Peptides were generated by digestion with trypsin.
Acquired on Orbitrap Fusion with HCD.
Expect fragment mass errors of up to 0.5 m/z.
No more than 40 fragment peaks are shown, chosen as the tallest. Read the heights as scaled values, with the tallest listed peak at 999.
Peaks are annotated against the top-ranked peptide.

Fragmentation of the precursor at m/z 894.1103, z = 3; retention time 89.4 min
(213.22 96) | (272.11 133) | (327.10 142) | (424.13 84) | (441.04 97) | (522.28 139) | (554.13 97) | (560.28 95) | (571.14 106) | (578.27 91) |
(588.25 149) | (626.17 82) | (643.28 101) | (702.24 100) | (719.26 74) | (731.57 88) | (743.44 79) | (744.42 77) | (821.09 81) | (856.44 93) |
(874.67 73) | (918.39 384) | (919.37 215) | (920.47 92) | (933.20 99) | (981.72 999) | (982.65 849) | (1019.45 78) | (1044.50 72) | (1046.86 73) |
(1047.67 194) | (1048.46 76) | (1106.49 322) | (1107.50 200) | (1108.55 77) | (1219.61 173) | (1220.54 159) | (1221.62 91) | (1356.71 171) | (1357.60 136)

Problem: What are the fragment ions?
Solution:
| m/z | ion |
|---|---|
| 327.10 | b3 |
| 424.13 | b4-17 |
| 441.04 | b4 |
| 522.28 | y4 |
| 571.14 | b5-17 |
| 588.25 | b5 |
| 702.24 | b6-17 |
| 719.26 | b6 |
| 731.57 | b14^2+ |
| 918.39 | y8 |
| 919.37 | y8 isotope |
| 933.20 | y18^2+ |
| 981.72 | y19^2+ |
| 1019.45 | y9 |
| 1046.86 | y20^2+ |
| 1106.49 | y10 |
| 1107.50 | y10 isotope |
| 1219.61 | y11 |
| 1220.54 | y11 isotope |
| 1356.71 | y12 |
| 1357.60 | y12 isotope |

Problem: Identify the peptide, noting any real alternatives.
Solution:
1. PDNNFMPGAGPLLHLSTPPSDVFTR (confidence 0.99)

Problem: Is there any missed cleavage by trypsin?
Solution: Zero missed sites.